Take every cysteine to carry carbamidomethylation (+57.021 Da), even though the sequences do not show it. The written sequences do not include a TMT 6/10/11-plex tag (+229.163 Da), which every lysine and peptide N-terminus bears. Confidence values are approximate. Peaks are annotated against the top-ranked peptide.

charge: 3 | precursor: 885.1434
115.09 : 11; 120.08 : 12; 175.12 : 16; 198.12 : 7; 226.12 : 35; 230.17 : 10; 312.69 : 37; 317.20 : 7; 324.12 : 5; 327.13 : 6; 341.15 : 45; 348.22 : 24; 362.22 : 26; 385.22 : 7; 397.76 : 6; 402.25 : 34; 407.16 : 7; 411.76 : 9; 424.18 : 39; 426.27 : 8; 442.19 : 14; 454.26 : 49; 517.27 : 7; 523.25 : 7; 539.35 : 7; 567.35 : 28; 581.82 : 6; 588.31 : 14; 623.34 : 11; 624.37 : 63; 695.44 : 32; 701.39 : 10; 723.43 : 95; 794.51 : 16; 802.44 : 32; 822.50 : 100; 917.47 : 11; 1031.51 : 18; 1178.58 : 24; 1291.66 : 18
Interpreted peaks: {"y1": 175.12, "y3": 402.25, "y4": 517.27, "y5": 588.31, "y6": 701.39, "y7": 802.44, "y8": 917.47, "y9": 1031.51, "y10": 1178.58, "y11": 1291.66, "b1": 317.20, "b2": 454.26, "b3": 567.35, "b4": 624.37, "b4²⁺": 312.69, "b5": 723.43, "b5²⁺": 362.22, "b6": 822.50, "b6²⁺": 411.76, "b9²⁺": 581.82, "y3-NH3": 385.22, "b10-H2O²⁺": 623.34, "a2": 426.27, "a3": 539.35, "a5": 695.44, "a6": 794.51, "int(PQ-CO)": 198.12, "int(PQ)": 226.12, "int(PQD)": 341.15, "int(PQDT)": 442.19, "F immonium": 120.08, "whole tag": 230.17}
Proposed peptide: SHIGVVPQDTVLFNDTIADNIR
Conf.: 0.99
Modified residues: only the fixed ones | Precursor error: +0.4 ppm | Backbone bonds with an ion: 17 of 21 | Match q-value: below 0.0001 | Protein match: ATP-binding cassette sub-family B member 6 (ABCB6, Q9NP58)

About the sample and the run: Taxonomy: Homo sapiens. Experimental condition: run type: fraction series; material: cells; fraction: 4. Proteins were proteolysed with trypsin. The instrument in this experiment was Q Exactive HF; ions were fragmented by HCD.